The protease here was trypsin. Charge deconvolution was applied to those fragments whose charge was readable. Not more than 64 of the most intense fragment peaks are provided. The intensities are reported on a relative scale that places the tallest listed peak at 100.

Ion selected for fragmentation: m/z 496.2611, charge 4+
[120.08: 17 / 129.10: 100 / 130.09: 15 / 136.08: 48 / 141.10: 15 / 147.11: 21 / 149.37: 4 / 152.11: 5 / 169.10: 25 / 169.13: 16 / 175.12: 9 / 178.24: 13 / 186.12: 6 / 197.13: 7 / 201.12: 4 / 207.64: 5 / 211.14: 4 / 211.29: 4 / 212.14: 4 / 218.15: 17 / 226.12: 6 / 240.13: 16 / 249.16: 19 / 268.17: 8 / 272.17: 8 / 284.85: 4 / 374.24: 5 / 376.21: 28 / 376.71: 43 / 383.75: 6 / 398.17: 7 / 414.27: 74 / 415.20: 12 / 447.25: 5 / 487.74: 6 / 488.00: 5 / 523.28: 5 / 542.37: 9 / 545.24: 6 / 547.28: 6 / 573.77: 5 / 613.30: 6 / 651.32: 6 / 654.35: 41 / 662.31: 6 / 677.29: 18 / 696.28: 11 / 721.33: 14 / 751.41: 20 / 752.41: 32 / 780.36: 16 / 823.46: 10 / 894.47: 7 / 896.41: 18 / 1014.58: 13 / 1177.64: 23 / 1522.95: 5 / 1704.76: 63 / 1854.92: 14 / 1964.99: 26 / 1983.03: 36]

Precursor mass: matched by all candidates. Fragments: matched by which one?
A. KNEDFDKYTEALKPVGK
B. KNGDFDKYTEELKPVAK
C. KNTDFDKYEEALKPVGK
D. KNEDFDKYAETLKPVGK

Candidate B. Per candidate, the matched b and y ions number 1 for A, 10 for B, 1 for C and 1 for D.

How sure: 0.99
Fragment ions:
120.08: F immonium
129.10: y1-H2O
130.09: y1-NH3
136.08: Y immonium
147.11: y1
201.12: y2-NH3
207.64: y4^2+
218.15: y2
226.12: b2-NH3
268.17: internal PVA
272.17: a3
383.75: y7-H2O^2+
398.17: b4-NH3
414.27: y4
415.20: b4
523.28: y13^3+
542.37: y5
545.24: b5-NH3
677.29: b6
1014.58: y9
1177.64: y10